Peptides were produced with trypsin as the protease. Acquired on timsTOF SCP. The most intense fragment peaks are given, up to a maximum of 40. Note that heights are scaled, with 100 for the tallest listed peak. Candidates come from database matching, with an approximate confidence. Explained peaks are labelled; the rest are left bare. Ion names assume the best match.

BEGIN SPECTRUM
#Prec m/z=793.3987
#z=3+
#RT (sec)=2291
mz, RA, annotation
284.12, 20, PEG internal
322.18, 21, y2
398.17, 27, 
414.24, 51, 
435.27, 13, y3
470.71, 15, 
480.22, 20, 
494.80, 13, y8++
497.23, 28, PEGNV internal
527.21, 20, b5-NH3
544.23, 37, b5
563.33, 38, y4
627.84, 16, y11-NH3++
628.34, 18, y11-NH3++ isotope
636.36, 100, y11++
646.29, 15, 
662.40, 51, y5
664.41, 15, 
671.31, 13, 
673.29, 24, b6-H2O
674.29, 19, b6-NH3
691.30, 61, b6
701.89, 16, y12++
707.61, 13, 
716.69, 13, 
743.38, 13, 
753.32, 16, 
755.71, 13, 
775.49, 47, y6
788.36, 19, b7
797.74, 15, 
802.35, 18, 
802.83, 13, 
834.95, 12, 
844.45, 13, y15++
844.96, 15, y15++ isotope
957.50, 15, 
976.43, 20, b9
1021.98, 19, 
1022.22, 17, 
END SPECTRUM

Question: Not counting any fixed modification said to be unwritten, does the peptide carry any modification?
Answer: The answer is no.

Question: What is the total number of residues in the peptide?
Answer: Its length is 21 residues.

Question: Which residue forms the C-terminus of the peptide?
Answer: Arginine, i.e. R.

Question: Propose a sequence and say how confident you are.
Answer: SQVNDFPSTMPEGNVIVQIFR
Match confidence: firm

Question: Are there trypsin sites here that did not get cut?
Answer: There are none.

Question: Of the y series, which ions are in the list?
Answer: y2, y3, y4, y5, y6, y8, y11, y12 and y15.

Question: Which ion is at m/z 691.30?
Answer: That's b6 at m/z 691.30, in other words the first 6 residues (SQVNDF), charge 1+.